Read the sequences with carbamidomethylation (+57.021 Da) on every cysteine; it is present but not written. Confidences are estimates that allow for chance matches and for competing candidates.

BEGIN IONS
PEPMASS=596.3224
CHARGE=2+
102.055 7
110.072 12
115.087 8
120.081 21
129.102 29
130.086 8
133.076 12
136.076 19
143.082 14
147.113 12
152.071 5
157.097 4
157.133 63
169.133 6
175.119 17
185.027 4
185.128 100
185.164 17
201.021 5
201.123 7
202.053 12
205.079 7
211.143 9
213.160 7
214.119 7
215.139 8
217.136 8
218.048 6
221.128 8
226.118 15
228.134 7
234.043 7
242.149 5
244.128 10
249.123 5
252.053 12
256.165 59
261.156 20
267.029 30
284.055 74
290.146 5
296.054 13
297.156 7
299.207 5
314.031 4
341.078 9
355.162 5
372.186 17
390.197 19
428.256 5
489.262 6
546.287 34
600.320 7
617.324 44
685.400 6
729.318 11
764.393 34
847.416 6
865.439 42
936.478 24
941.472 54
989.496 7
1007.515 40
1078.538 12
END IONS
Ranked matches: {"LAAATFAGVENK": 0.99}
Theoretical neutral mass: 1190.6295 Da
Error: +0.6 ppm
Share of listed intensity explained: 59%
Observed mass: 1190.630 Da
Stretches of unproven order: L1-A2
Fragment assignments: 102.055 imm(E); 115.087 int AA-CO; 120.081 imm(F); 129.102 y1-H2O; 130.086 y1-NH3; 143.082 int AA; 147.113 y1; 157.097 int GV; 157.133 a2; 185.128 b2; 214.119 int AAA; 221.128 int TF-CO; 228.134 int AGV; 244.128 y2-NH3; 249.123 int TF; 256.165 b3; 261.156 y2; 372.186 y3-H2O; 390.197 y3; 489.262 y4; 546.287 y5; 617.324 y6; 764.393 y7; 865.439 y8; 936.478 y9; 989.496 y10-H2O; 1007.515 y10

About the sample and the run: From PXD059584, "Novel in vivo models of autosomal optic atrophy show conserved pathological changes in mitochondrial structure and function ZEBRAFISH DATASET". Sample from Danio rerio. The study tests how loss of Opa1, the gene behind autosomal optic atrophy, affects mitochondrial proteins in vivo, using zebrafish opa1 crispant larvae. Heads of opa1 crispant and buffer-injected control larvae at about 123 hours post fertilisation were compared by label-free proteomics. 25 larval heads lysed in LYSE buffer with beads and sonication; iST kit (PreOmics) digestion; C18 nano-LC (Ultimate 3000 RSLCnano) on Q Exactive, HCD; MaxQuant label-free quantification. Sample details: material: larval heads. The peptides come from proteins digested with trypsin. The instrument in this experiment was Q Exactive. Note that fragments of known charge are reported as if singly charged.